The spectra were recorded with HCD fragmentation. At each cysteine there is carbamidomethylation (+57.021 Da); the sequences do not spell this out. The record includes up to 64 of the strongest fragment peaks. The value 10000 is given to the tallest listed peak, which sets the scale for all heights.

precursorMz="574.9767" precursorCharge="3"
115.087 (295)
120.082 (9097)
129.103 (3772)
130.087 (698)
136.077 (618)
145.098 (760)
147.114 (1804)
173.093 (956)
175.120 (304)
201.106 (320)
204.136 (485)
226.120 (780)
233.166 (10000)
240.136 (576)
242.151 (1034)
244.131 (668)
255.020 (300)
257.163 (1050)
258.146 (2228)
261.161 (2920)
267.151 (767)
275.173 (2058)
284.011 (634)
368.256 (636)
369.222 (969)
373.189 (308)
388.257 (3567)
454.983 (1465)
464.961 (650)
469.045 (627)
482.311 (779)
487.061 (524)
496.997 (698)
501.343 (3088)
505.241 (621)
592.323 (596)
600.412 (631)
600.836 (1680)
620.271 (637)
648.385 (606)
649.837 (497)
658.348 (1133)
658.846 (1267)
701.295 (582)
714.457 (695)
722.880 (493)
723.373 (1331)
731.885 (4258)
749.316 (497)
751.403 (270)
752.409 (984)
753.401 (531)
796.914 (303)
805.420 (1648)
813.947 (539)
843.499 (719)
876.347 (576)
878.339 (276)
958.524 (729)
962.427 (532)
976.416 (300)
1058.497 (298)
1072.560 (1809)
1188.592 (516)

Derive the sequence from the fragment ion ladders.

Neutral precursor mass: 1721.908 Da, from m/z 574.9767 at charge 3+.

y series read C-terminus first; origin at water plus a proton (19.018):
y1 147.114: +128.096 = K
y2 275.173: +128.059 = Q
y3 388.257: +113.084 = L/I
y4 501.343: +113.086 = L/I
y5 600.412: +99.069 = V
y6 714.457: +114.045 = N
y7 843.499: +129.042 = E
y8 958.524: +115.025 = D
y9 1072.560: +114.036 = N
Step from the final y ion to the whole peptide (MH+): 650.36 = an unassigned stretch

Result: [gap 650.36]NDENVLLQK, incomplete where a mass is shown. Any L could be I.

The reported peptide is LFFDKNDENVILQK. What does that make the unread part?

LFFDK accounts for the 650.36 gap (calc. 650.343).
The whole peptide comes to 1721.899 Da, against 1721.908 measured.

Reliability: 0.99
Peak identities:
- 120.082: imm F
- 129.103: y_1-H2O
- 130.087: y_1-NH3
- 147.114: y_1
- 233.166: a_2
- 242.151: internal LQ
- 244.131: internal DK
- 257.163: y_2-H2O
- 258.146: y_2-NH3
- 261.161: b_2
- 275.173: y_2
- 388.257: y_3
- 501.343: y_4
- 505.241: b_8 2+
- 592.323: y_10-NH3 2+
- 600.412: y_5
- 600.836: y_10 2+
- 649.837: y_11-NH3 2+
- 658.348: y_11 2+
- 658.846: y_11 2+ isotope
- 714.457: y_6
- 722.880: y_12-H2O 2+
- 723.373: y_12-NH3 2+
- 731.885: y_12 2+
- 796.914: y_13-NH3 2+
- 805.420: y_13 2+
- 843.499: y_7
- 958.524: y_8
- 1072.560: y_9